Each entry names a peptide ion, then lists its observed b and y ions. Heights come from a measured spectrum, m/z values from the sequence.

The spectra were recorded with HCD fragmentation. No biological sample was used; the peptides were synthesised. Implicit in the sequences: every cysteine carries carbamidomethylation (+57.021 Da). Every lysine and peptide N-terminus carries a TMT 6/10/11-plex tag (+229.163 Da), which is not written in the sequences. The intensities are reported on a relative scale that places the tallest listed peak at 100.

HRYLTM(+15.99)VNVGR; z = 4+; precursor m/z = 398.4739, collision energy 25
630.840	16 (b(8)²⁺)
573.818	21 (b(7)²⁺)
544.320	9 (y(5))
524.284	100 (b(6)²⁺)
453.918	1 (b(9)³⁺)
450.766	79 (b(5)²⁺)
445.252	53 (y(4))
400.242	13 (b(4)²⁺)
349.858	15 (b(6)³⁺)
343.700	2 (b(3)²⁺)
331.209	49 (y(3))
300.847	8 (b(5)³⁺)
262.169	2 (b(2)²⁺)
232.140	34 (y(2))
223.130	1 (y(4)²⁺)
175.119	8 (y(1))
166.108	1 (y(3)²⁺)

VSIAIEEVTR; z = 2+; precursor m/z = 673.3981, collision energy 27
1171.677	11 (b(9))
1070.630	13 (b(8))
1017.557	49 (y(9))
971.561	40 (b(7))
930.525	13 (y(8))
842.518	49 (b(6))
817.441	26 (y(7))
746.404	12 (y(6))
713.476	31 (b(5))
633.320	10 (y(5))
600.392	30 (b(4))
529.355	29 (b(3))
504.278	54 (y(4))
416.271	28 (b(2))
375.235	48 (y(3))
329.239	100 (b(1))
276.167	4 (y(2))
175.119	50 (y(1))

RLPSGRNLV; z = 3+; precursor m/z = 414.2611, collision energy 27
855.505	13 (y(8))
742.421	73 (y(7))
645.368	67 (y(6))
558.336	67 (y(5))
448.785	33 (b(6)²⁺)
386.271	13 (b(1))
371.714	80 (y(7)²⁺)
370.734	13 (b(5)²⁺)
342.224	13 (b(4)²⁺)
250.181	60 (b(2)²⁺)
231.170	27 (y(2))
193.639	100 (b(1)²⁺)
118.086	87 (y(1))

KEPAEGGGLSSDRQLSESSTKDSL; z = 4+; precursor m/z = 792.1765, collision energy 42
1423.748	4 (y(11))
1295.689	4 (y(10))
1225.614	11 (y(22)²⁺)
1182.605	19 (y(9))
1177.088	5 (y(21)²⁺)
1141.569	4 (y(20)²⁺)
1100.584	5 (b(17)²⁺)
1095.573	8 (y(8))
1077.048	10 (y(19)²⁺)
1048.537	3 (y(18)²⁺)
1013.603	7 (b(5))
966.531	26 (y(7))
934.974	4 (y(15)²⁺)
884.561	4 (b(4))
879.498	11 (y(6))
871.976	3 (b(13)²⁺)
793.925	32 (b(12)²⁺)
790.428	25 (y(12)²⁺)
763.069	4 (b(18)³⁺)
736.411	7 (b(11)²⁺)
734.059	6 (b(17)³⁺)
716.471	34 (b(2))
692.895	21 (b(10)²⁺)
691.419	16 (y(4))
649.379	38 (b(9)²⁺)
624.339	4 (b(14)³⁺)
592.837	73 (b(8)²⁺)
587.428	33 (b(1))
581.653	19 (b(13)³⁺)
564.327	25 (b(7)²⁺)
535.816	17 (b(6)²⁺)
507.305	51 (b(5)²⁺)
442.784	41 (b(4)²⁺)
407.265	36 (b(3)²⁺)
358.739	100 (b(2)²⁺)
294.218	30 (b(1)²⁺)
219.134	3 (y(2))
132.102	6 (y(1))

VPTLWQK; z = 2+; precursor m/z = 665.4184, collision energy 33
1001.598	65 (y(6))
954.561	2 (b(6))
904.545	3 (y(5))
826.502	3 (b(5))
803.498	5 (y(4))
690.414	14 (y(3))
640.423	6 (b(4))
527.339	3 (b(3))
504.334	13 (y(2))
501.303	14 (y(6)²⁺)
376.276	12 (y(1))
329.239	100 (b(1))

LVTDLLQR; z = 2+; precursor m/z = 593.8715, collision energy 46
884.565	2 (b(6))
844.489	7 (y(7))
771.481	17 (b(5))
745.420	4 (y(6))
658.397	100 (b(4))
644.373	4 (y(5))
543.370	7 (b(3))
529.346	47 (y(4))
442.323	16 (b(2))
416.262	5 (y(3))
343.254	31 (b(1))
303.178	7 (y(2))
175.119	44 (y(1))

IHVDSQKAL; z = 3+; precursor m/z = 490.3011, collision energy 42
890.514	5 (y(6))
781.441	3 (b(5))
775.488	7 (y(5))
694.409	11 (b(4))
579.382	6 (b(3))
560.397	16 (y(3))
480.313	100 (b(2))
455.253	2 (b(6)²⁺)
391.224	9 (b(5)²⁺)
347.708	43 (b(4)²⁺)
343.254	68 (b(1))
290.194	4 (b(3)²⁺)
240.660	31 (b(2)²⁺)
203.139	2 (y(2))
132.102	7 (y(1))

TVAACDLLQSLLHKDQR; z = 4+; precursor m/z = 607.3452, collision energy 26
1073.586	7 (b(8))
960.502	27 (b(7))
928.007	4 (y(13)²⁺)
847.991	17 (y(12)²⁺)
847.418	45 (b(6))
790.478	12 (y(11)²⁺)
751.421	2 (b(16)³⁺)
733.936	62 (y(10)²⁺)
732.391	5 (b(5))
708.734	28 (b(15)³⁺)
677.394	100 (y(9)²⁺)
670.392	3 (b(14)³⁺)
642.686	2 (y(14)³⁺)
619.007	5 (y(13)³⁺)
613.364	51 (y(8)²⁺)
572.361	23 (b(4))
569.848	12 (y(7)²⁺)
565.663	3 (y(12)³⁺)
527.321	7 (y(11)³⁺)
513.306	14 (y(6)²⁺)
501.323	13 (b(3))
489.626	12 (y(10)³⁺)
456.764	13 (y(5)²⁺)
451.932	5 (y(9)³⁺)
430.286	4 (b(2))
418.204	1 (y(3))
409.245	3 (y(8)³⁺)
388.235	2 (y(4)²⁺)
303.178	20 (y(2))
175.119	1 (y(1))

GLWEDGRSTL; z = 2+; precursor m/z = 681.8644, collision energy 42
1076.537	5 (y(9))
963.453	9 (y(8))
887.446	11 (b(6))
830.425	50 (b(5))
777.374	7 (y(7))
715.398	27 (b(4))
648.331	13 (y(6))
616.317	3 (b(9)²⁺)
586.355	33 (b(3))
565.793	2 (b(8)²⁺)
533.304	100 (y(5))
522.277	16 (b(7)²⁺)
476.283	4 (y(4))
400.276	52 (b(2))
320.182	3 (y(3))
287.192	45 (b(1))
233.150	13 (y(2))
132.102	7 (y(1))